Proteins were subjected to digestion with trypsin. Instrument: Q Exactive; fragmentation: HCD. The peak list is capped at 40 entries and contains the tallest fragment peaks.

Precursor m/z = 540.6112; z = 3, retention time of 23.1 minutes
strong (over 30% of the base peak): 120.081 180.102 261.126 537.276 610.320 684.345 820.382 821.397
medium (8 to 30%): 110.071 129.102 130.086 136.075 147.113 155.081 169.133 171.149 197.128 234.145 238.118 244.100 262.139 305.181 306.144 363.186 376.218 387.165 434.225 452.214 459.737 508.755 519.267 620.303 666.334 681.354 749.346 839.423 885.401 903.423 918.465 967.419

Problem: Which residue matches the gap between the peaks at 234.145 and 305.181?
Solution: The two peaks differ by 71.036; this matches alanine (A), residue mass 71.037.

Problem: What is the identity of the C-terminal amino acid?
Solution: Lysine (K)

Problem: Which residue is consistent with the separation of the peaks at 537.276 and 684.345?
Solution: That is a gap of 147.069, so it matches phenylalanine (F) (residue mass 147.068).

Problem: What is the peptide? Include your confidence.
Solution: VGHTAAFPGTAAYAASK (prob. 99%)

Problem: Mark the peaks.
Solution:
| m/z | ion |
|---|---|
| 147.113 | y1 |
| 234.145 | y2 |
| 305.181 | y3 |
| 376.218 | y4 |
| 610.320 | y6 |
| 681.354 | y7 |
| 839.423 | y9 |
| 537.276 | b6 |
| 684.345 | b7 |
| 130.086 | y1-NH3 |
| 180.102 | y4-NH3^2+ |
| 918.465 | y10-H2O |
| 459.737 | y10-H2O^2+ |
| 519.267 | b6-H2O |
| 666.334 | b7-H2O |
| 129.102 | a2 |
| 155.081 | int PG |
| 306.144 | int AAY |
| 110.071 | imm. H |
| 120.081 | imm. F |
| 136.075 | imm. Y |

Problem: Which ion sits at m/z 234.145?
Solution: The peak at m/z 234.145 comes from y2, that is, the last 2 residues (SK), charge 1+.

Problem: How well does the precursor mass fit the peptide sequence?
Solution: Theoretical m/z = 540.6107, thus error = +0.9 ppm.

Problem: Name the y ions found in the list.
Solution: y1, y2, y3, y4, y6, y7 and y9.